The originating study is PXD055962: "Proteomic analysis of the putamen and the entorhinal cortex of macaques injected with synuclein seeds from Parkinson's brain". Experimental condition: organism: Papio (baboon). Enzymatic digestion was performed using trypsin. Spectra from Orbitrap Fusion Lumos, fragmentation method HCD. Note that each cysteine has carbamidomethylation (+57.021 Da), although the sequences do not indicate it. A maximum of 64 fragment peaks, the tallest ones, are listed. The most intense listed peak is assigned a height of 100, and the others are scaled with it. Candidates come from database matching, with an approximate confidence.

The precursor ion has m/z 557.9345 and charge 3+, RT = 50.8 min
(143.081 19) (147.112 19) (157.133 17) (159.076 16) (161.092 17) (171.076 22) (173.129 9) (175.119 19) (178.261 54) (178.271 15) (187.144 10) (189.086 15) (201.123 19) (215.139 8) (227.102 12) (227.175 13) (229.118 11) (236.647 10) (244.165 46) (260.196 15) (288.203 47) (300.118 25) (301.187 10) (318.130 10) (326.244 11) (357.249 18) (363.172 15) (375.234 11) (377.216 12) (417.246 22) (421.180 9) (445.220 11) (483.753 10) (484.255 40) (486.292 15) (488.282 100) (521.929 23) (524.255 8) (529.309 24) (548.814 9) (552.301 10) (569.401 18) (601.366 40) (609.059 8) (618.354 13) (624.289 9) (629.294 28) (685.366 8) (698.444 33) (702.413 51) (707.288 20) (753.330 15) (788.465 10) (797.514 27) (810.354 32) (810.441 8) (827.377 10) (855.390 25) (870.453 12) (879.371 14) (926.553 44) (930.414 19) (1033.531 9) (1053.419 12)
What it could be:
1. DAPHAGGFGCTLAELR, firm, 99%
Formula: C71H110N22O23S; Theoretical neutral mass: 1670.7835 Da; Precursor mass error: -1.1 ppm; Matched intensity: 29%; Bond coverage: 9 of 15; From protein: P-type Ca(2+) transporter (ATP2B3, A0A2I3N4F5); Position in protein: 20-35; Order not fixed by the main ion series: D1-H4, A5-F8
What each peak is:
(143.081 19) [?] (147.112 19) [?] (157.133 17) [?] (159.076 16) [a2] (161.092 17) [?] (171.076 22) [?] (173.129 9) [?] (175.119 19) [y1] (178.261 54) [?] (178.271 15) [?] (187.144 10) [?] (189.086 15) [?] (201.123 19) [?] (215.139 8) [?] (227.102 12) [?] (227.175 13) [?] (229.118 11) [?] (236.647 10) [?] (244.165 46) [?] (260.196 15) [?] (288.203 47) [y2] (300.118 25) [?] (301.187 10) [y5²⁺] (318.130 10) [?] (326.244 11) [?] (357.249 18) [?] (363.172 15) [?] (375.234 11) [?] (377.216 12) [?] (417.246 22) [y3] (421.180 9) [b4] (445.220 11) [?] (483.753 10) [?] (484.255 40) [?] (486.292 15) [?] (488.282 100) [y4] (521.929 23) [?] (524.255 8) [?] (529.309 24) [?] (548.814 9) [?] (552.301 10) [?] (569.401 18) [?] (601.366 40) [y5] (609.059 8) [?] (618.354 13) [?] (624.289 9) [?] (629.294 28) [?] (685.366 8) [?] (698.444 33) [?] (702.413 51) [y6] (707.288 20) [?] (753.330 15) [b8] (788.465 10) [?] (797.514 27) [?] (810.354 32) [b9] (810.441 8) [?] (827.377 10) [?] (855.390 25) [?] (870.453 12) [?] (879.371 14) [?] (926.553 44) [?] (930.414 19) [?] (1033.531 9) [?] (1053.419 12) [b11-H2O]